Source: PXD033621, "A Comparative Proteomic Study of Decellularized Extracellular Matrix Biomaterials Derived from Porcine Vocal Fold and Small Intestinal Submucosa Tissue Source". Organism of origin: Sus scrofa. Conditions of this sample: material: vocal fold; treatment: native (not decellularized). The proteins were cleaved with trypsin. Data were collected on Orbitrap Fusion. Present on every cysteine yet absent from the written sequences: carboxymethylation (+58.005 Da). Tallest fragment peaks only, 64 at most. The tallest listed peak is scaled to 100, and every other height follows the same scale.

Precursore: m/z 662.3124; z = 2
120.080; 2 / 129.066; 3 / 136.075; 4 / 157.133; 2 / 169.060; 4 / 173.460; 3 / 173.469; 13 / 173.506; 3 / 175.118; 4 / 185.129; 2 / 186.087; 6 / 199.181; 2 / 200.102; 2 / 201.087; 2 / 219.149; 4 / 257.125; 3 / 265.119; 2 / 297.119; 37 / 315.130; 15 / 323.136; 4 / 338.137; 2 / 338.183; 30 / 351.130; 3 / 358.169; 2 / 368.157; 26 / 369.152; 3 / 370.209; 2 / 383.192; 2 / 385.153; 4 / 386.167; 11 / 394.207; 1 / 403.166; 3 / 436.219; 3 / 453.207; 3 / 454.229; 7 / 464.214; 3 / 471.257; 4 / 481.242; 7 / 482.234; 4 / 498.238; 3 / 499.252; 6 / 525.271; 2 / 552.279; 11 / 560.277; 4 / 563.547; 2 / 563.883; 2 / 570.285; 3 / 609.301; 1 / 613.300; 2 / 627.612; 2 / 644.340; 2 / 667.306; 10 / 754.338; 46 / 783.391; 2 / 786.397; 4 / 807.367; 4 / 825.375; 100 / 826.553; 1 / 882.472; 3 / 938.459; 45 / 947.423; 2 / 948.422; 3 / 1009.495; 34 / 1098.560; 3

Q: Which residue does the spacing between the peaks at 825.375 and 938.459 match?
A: Delta = 113.084; match: leucine or isoleucine (L/I) (residue mass 113.084).

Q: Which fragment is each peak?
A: 175.118 (y1); 338.183 (y2); 453.207 (y3); 552.279 (y4); 667.306 (y5); 754.338 (y6); 825.375 (y7); 938.459 (y8); 1009.495 (y9); 315.130 (b3); 386.167 (b4); 499.252 (b5); 570.285 (b6); 807.367 (y7-H2O); 560.277 (y10-H2O^2); 169.060 (b2-H2O); 297.119 (b3-H2O); 368.157 (b4-H2O); 481.242 (b5-H2O); 358.169 (a4); 471.257 (a5); 157.133 (int AL-CO); 185.129 (int AL); 186.087 (int GQ); 200.102 (int QA); 257.125 (int GQA); 370.209 (int GQAL); 136.075 (Imm-Y)

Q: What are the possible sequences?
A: EGQALASDVDYR (confident)

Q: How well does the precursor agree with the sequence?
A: Computed m/z 662.3124, giving 0.0 ppm error.

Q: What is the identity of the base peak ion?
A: You are looking at y7 at m/z 825.375, which corresponds to the last 7 residues (ASDVDYR), charge 1+.